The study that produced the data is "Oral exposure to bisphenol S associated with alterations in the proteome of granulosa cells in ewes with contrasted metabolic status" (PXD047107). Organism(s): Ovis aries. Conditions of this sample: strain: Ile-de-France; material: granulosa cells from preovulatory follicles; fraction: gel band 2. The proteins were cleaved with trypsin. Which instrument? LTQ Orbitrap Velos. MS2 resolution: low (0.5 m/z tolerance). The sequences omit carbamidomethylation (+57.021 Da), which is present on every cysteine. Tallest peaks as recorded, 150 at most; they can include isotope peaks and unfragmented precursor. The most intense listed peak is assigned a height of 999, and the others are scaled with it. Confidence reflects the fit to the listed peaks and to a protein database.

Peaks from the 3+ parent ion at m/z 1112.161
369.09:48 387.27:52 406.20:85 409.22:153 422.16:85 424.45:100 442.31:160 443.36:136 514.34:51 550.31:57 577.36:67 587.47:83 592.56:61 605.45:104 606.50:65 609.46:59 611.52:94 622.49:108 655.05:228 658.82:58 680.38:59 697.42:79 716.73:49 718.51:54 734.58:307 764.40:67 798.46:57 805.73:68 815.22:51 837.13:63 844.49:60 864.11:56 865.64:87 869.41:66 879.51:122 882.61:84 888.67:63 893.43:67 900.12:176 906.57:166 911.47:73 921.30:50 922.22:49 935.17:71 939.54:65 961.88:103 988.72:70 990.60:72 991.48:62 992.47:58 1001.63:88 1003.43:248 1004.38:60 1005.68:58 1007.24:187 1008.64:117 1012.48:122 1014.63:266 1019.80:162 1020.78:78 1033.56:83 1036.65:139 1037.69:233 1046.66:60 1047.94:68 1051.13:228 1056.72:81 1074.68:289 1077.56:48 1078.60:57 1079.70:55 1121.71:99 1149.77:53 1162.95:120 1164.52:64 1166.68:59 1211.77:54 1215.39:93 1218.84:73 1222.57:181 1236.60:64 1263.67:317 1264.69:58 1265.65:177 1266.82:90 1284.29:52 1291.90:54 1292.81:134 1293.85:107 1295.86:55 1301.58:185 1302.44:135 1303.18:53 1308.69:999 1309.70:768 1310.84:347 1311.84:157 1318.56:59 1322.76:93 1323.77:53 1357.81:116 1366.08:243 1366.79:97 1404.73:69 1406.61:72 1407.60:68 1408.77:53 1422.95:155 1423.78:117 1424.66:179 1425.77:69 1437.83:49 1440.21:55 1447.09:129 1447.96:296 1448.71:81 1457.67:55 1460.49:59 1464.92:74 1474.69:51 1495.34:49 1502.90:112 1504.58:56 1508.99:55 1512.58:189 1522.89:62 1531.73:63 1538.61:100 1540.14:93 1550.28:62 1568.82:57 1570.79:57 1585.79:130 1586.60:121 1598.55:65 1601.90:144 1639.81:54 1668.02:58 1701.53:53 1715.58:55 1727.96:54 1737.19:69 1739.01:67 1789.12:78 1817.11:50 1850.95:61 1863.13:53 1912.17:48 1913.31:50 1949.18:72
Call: LAKEYEATLEDCCAKEDPHACYATVFDK
Confidence: 99%
Alternative assignments: none in contention
Molecular formula: C143H216N36O50S3
Intensity explained: 35%
Backbone bonds with an ion: 14 of 27
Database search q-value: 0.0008
Neutral mass: 3333.461 Da
Order not shown by the fragments: L1-A2, K3-E4, L9-D11, C12-D17, C21-Y22, T24-V25, F26-K28
Annotated peaks:
y11 1308.69
y11+i 1309.70
b11 1263.67
b6 734.58
y9 1074.68
y8 1003.43
y23²⁺ 1366.08
y11²⁺ 655.05
y26³⁺ 1051.13
y21²⁺ 1265.65
b8 906.57
b4 442.31
y3 409.22
y17²⁺ 1036.65
b27-H2O²⁺ 1585.79
y24²⁺ 1447.09
y25-H2O²⁺ 1502.90
b5 605.45
b4-H2O 424.45
y20²⁺ 1215.39
b9-H2O 1001.63
b5-H2O 587.47
y8+i 1004.38
y6 680.38
y5 609.46
b20²⁺ 1166.68
b11+i 1264.69
y10 1211.77